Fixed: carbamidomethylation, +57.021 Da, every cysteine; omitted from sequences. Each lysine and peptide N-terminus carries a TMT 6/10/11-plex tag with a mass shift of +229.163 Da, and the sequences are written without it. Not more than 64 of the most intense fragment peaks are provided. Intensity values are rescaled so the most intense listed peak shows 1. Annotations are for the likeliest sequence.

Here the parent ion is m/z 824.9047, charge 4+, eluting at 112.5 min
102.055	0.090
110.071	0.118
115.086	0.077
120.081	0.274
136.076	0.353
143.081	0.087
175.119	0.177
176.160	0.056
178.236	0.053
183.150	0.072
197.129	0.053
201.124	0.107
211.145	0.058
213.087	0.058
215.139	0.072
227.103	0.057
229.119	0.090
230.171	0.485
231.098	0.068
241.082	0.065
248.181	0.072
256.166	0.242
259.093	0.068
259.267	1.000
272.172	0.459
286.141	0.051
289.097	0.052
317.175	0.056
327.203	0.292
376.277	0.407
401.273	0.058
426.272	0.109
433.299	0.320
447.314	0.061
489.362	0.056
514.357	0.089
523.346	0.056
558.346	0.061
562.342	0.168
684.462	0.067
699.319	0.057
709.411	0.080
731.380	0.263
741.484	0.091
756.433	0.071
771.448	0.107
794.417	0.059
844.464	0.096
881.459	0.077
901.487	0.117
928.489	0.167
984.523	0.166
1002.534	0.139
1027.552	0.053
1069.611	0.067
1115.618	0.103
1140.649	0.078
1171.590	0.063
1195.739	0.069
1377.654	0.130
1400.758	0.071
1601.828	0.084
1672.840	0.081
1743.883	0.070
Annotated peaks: 376.277 y(1), 433.299 y(2), 562.342 y(3), 709.411 y(4), 881.459 y(6), 731.380 b(5), 844.464 b(6), 901.487 b(7), 1002.534 b(8), 1115.618 b(9), 984.523 b(8)-H2O, 286.141 LGD internal, 102.055 immonium E, 120.081 immonium F, 136.076 immonium Y, 230.171 tag ion
Matches:
#1 TLGDDLGTLYCQVYDITEEGN(+0.98)FEGK [85%]
Mods: deamidation on N21
Formula: C139[13C]8H224N30[15N]2O51S
Mass error: +1.5 ppm
Backbone bonds with an ion: 10 of 24
Protein: Uncharacterized protein YyaL (yyaL, P37512)
Precursor neutral mass: 3295.590 Da

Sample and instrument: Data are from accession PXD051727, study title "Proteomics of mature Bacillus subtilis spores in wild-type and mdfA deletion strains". This one is from Bacillus subtilis PY79. Sample details: strain: PY79; material: mature spores; extract: high pH reversed-phase peptide fraction; fraction: 3. The protease here was trypsin. For these measurements the instrument was Orbitrap Fusion.